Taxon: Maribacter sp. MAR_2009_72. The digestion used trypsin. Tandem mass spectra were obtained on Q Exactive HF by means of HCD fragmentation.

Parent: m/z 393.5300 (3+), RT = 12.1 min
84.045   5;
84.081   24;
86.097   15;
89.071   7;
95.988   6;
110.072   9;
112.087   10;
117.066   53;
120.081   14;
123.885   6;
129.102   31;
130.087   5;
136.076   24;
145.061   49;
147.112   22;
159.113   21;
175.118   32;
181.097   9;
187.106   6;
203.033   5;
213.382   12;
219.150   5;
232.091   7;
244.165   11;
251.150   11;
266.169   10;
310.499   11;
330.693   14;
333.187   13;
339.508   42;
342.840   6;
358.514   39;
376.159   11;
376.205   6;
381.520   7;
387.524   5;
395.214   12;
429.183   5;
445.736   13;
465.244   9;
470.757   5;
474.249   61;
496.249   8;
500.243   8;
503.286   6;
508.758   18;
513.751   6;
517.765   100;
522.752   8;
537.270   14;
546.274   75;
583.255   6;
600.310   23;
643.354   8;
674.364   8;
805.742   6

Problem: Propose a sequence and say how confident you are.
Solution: SGSGTEESLRR [99%]

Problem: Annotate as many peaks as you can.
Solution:
517.765	y9++
546.274	y10++
474.249	y8++
117.066	a2
145.061	b2
175.118	y1
508.758	y9-H2O++
86.097	imm. L/I
330.693	y5++
537.270	y10-H2O++
445.736	y7++
395.214	y6++
112.087	imm. R-NH3
266.169	y4++
465.244	y8-H2O++
643.354	y5-NH3
232.091	b3
387.524	p-H2O+++
84.045	imm. E-H2O

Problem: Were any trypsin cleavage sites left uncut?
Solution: 1: after R10.

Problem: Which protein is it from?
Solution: Glutamine--tRNA ligase (glnS, A0ABY0UXC9, Maribacter dokdonensis), residues 446 to 456.

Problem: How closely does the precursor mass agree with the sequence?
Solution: Since the calculated m/z is 393.5302, the error works out to -0.5 ppm.